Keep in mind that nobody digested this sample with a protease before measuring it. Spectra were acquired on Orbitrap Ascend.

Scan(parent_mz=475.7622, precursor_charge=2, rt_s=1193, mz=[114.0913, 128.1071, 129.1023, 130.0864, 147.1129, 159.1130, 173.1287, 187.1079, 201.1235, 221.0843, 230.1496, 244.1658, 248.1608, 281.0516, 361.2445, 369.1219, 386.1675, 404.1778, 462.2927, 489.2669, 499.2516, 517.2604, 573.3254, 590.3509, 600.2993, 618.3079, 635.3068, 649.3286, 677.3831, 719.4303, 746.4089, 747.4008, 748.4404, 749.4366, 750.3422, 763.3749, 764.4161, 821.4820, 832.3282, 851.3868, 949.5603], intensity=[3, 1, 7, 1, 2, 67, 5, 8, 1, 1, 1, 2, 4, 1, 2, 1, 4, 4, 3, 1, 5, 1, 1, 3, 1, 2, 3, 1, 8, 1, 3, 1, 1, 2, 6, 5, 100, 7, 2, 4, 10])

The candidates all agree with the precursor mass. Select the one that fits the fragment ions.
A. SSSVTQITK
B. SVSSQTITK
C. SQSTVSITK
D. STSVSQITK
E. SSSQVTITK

Answer: B

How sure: 0.99
Peak assignments:
mz,ion
129.1023,y1-H2O
130.0864,y1-NH3
147.1129,y1
159.1130,a2
187.1079,b2
230.1496,y2-H2O
248.1608,y2
361.2445,y3
404.1778,internal SSQT
462.2927,y4
573.3254,y5-NH3
590.3509,y5
677.3831,y6
746.4089,y7-H2O
764.4161,y7